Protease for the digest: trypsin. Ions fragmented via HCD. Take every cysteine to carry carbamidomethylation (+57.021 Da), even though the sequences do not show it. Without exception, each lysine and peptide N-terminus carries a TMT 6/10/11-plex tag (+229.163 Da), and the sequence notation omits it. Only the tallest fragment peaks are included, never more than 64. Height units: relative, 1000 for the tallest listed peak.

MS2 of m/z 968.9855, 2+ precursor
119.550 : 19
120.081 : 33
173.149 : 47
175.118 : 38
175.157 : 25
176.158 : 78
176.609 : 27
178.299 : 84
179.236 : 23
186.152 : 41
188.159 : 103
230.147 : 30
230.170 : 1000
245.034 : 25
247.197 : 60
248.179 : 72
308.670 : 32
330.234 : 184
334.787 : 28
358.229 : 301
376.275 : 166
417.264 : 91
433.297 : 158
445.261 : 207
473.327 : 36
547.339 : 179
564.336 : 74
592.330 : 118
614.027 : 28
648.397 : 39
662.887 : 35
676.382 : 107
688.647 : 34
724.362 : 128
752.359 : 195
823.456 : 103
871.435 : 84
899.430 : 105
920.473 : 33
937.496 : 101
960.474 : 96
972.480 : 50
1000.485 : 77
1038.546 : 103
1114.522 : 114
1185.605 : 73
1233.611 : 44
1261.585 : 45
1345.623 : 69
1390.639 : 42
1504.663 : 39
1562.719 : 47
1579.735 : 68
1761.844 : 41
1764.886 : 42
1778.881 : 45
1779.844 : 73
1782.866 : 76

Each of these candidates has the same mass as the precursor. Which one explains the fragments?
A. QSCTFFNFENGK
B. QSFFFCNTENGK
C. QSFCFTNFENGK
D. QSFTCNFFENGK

Chosen: C (QSFCFTNFENGK). Count of matched b and y ions: 14 for A, 12 for B, 20 for C and 14 for D.

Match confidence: confident
Labelled peaks: 230.170 cleaved tag | 358.229 b1 | 445.261 b2 | 752.359 b4 | 330.234 a1 | 547.339 y3 | 376.275 y1 | 433.297 y2 | 724.362 a4 | 592.330 b3 | 1114.522 b7 | 676.382 y4 | 899.430 b5 | 823.456 y5 | 1038.546 y7 | 937.496 y6 | 960.474 prec-NH3 2+ | 417.264 a2 | 871.435 a5 | 1000.485 b6 | 564.336 a3 | 1185.605 y8 | 1345.623 y9 | 1579.735 y11 | 972.480 a6 | 1562.719 y11-NH3 | 1261.585 b8 | 1390.639 b9 | 1504.663 b10 | 920.473 y6-NH3 | 120.081 immonium F